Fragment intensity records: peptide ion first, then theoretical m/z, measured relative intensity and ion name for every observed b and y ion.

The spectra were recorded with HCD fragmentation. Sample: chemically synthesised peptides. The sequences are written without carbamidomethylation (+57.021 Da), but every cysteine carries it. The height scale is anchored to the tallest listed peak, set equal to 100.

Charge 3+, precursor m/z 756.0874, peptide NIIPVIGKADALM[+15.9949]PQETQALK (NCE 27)
147.113=1 [y(1)] 228.134=2 [b(2)] 260.197=1 [y(2)] 331.234=1 [y(3)] 341.218=3 [b(3)]
457.751=9 [y(8)++] 459.293=1 [y(4)] 531.268=3 [y(9)++] 537.340=1 [b(5)] 546.824=1 [b(11)++]
560.340=2 [y(5)] 603.366=1 [b(12)++] 676.884=1 [b(13)++] 689.383=2 [y(6)] 780.409=1 [y(14)++]
808.919=5 [y(15)++] 817.441=1 [y(7)] 865.461=2 [y(16)++] 914.494=100 [y(8)] 914.995=34 [y(17)++]
1061.530=3 [y(9)] 1092.641=1 [b(11)] 1174.614=1 [y(10)] 1205.725=1 [b(12)] 1245.651=1 [y(11)]
1352.761=1 [b(13)] 1360.678=1 [y(12)] 1431.715=1 [y(13)]

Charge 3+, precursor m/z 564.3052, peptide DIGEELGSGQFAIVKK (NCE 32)
147.113=42 [y(1)] 229.118=43 [b(2)] 275.208=31 [y(2)] 286.140=16 [b(3)] 374.276=21 [y(3)]
487.360=13 [y(4)] 517.803=23 [y(10)++] 558.397=13 [y(5)] 574.345=35 [y(11)++] 638.867=17 [y(12)++]
703.388=9 [y(13)++] 705.466=17 [y(6)] 731.899=100 [y(14)++] 833.524=5 [y(7)] 890.546=17 [y(8)]
977.578=22 [y(9)] 1034.599=66 [y(10)] 1147.683=12 [y(11)]

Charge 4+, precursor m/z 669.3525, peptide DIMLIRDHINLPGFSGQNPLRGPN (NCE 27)
133.061=3 [y(1)] 229.118=4 [b(2)] 230.114=3 [y(2)] 287.135=9 [y(3)] 327.190=46 [y(6)++]
360.159=2 [b(3)] 384.212=13 [y(7)++] 443.236=8 [y(4)] 448.241=2 [y(8)++] 473.243=1 [b(4)]
476.752=1 [y(9)++] 497.761=3 [b(8)++] 520.268=1 [y(10)++] 545.961=1 [b(14)+++] 554.303=3 [b(9)++]
556.320=9 [y(5)] 574.971=2 [b(15)+++] 593.979=7 [b(16)+++] 611.324=11 [b(10)++] 636.665=2 [b(17)+++]
653.373=100 [y(6)] 667.866=33 [b(11)++] 670.839=2 [y(13)++] 674.679=8 [b(18)+++] 716.392=3 [b(12)++]
744.903=29 [b(13)++] 767.416=30 [y(7)] 796.758=5 [b(21)+++] 815.766=3 [b(22)+++] 816.097=5 [y(22)+++]
818.437=35 [b(14)++] 857.455=1 [b(7)] 861.953=23 [b(15)++] 890.464=17 [b(16)++] 895.474=1 [y(8)]
952.496=1 [y(9)] 954.493=29 [b(17)++] 994.514=3 [b(8)] 1011.515=14 [b(18)++] 1107.598=3 [b(9)]
1221.641=2 [b(10)] 1334.725=6 [b(11)]

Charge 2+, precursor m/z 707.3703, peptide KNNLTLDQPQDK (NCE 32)
147.113=13 [y(1)] 243.145=12 [b(2)] 262.140=26 [y(2)] 357.188=8 [b(3)] 390.198=7 [y(3)]
464.248=1 [b(8)++] 487.251=100 [y(4)] 512.775=1 [b(9)++] 571.320=8 [b(5)] 615.310=26 [y(5)]
634.318=1 [b(11)++] 684.404=9 [b(6)] 730.337=23 [y(6)] 799.431=26 [b(7)] 843.421=21 [y(7)]
927.489=19 [b(8)] 944.468=46 [y(8)] 1024.542=1 [b(9)] 1057.552=12 [y(9)] 1152.601=4 [b(10)]
1171.595=16 [y(10)] 1267.628=5 [b(11)] 1285.638=18 [y(11)]

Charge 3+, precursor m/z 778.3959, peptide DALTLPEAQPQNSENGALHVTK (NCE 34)
147.113=89 [y(1)] 187.071=100 [b(2)] 248.160=27 [y(2)] 300.155=60 [b(3)] 347.229=35 [y(3)]
401.203=75 [b(4)] 484.288=42 [y(4)] 597.372=20 [y(5)] 697.855=34 [y(13)++] 725.430=13 [y(7)]
839.473=24 [y(8)] 910.450=23 [y(17)++] 968.516=13 [y(9)] 1055.548=27 [y(10)] 1169.591=23 [y(11)]
1394.702=42 [y(13)]

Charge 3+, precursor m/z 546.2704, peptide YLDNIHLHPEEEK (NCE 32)
147.113=34 [y(1)] 276.155=18 [y(2)] 277.155=18 [b(2)] 316.150=8 [y(5)++] 384.680=3 [y(6)++]
392.182=5 [b(3)] 405.198=8 [y(3)] 441.222=2 [y(7)++] 503.759=2 [b(8)++] 506.225=2 [b(4)]
509.751=30 [y(8)++] 534.241=7 [y(4)] 566.293=13 [y(9)++] 619.309=2 [b(5)] 623.315=20 [y(10)++]
631.293=71 [y(5)] 680.828=100 [y(11)++] 681.328=70 [b(11)++] 737.370=48 [y(12)++] 756.367=2 [b(6)]
768.352=29 [y(6)] 869.452=2 [b(7)] 881.436=20 [y(7)] 1006.510=2 [b(8)] 1018.495=21 [y(8)]
1131.579=1 [y(9)]

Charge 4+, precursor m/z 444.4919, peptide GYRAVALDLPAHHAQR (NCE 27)
175.119=10 [y(1)] 221.092=1 [b(2)] 256.140=5 [y(4)++] 272.812=7 [y(7)+++] 303.178=4 [y(2)]
309.672=1 [b(6)++] 324.670=24 [y(5)++] 360.188=8 [y(6)++] 366.214=1 [b(7)++] 374.215=10 [y(3)]
377.193=5 [b(3)] 386.544=1 [y(10)+++] 408.715=100 [y(7)++] 410.223=15 [y(11)+++] 422.231=2 [b(12)+++]
448.230=11 [b(4)] 465.257=28 [y(8)++] 511.274=23 [y(4)] 522.770=32 [y(9)++] 547.299=19 [b(5)]
573.313=1 [y(15)+++] 579.312=9 [y(10)++] 614.831=5 [y(11)++] 618.336=55 [b(6)] 648.332=9 [y(5)]
719.370=7 [y(6)] 731.420=4 [b(7)] 816.422=10 [y(7)] 846.447=23 [b(8)]

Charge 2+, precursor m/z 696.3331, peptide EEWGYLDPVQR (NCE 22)
175.119=11 [y(1)] 259.092=26 [b(2)] 303.178=8 [y(2)] 402.246=1 [y(3)] 445.172=13 [b(3)]
445.740=4 [y(7)++] 474.251=1 [y(8)++] 499.299=100 [y(4)] 502.193=17 [b(4)] 567.291=88 [y(9)++]
614.326=83 [y(5)] 631.812=2 [y(10)++] 665.257=19 [b(5)] 727.410=100 [y(6)] 778.341=12 [b(6)]
890.473=35 [y(7)] 893.368=10 [b(7)] 947.495=68 [y(8)] 1089.489=1 [b(9)] 1133.574=23 [y(9)]
1217.547=2 [b(10)]